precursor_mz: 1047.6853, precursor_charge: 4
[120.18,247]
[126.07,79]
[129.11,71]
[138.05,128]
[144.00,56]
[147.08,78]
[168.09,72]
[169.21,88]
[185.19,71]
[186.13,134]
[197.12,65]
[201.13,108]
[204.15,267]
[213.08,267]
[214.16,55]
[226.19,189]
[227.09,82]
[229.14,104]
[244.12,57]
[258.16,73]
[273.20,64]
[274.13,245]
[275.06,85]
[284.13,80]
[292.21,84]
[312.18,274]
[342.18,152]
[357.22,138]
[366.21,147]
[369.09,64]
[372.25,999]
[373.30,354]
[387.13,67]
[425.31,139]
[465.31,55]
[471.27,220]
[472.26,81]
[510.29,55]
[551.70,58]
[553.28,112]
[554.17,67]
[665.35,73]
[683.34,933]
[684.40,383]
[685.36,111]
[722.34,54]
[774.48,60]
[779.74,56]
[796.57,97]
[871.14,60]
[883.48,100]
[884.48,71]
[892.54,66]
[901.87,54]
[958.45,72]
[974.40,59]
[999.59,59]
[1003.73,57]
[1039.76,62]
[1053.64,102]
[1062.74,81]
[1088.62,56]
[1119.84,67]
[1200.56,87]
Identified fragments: -
Peptide call: unassigned

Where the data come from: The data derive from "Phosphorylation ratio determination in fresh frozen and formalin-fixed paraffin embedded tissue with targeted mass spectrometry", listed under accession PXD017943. Sample from Homo sapiens. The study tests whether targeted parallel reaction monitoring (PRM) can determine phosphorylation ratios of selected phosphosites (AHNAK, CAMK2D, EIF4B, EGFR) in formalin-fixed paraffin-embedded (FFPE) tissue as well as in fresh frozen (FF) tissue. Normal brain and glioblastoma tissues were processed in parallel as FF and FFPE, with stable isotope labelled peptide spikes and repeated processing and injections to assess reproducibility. Conditions of this sample: material: fresh frozen brain tissue; clinical group: normal brain. Which instrument? Orbitrap Fusion Lumos. Fragment tolerance: 0.5 m/z.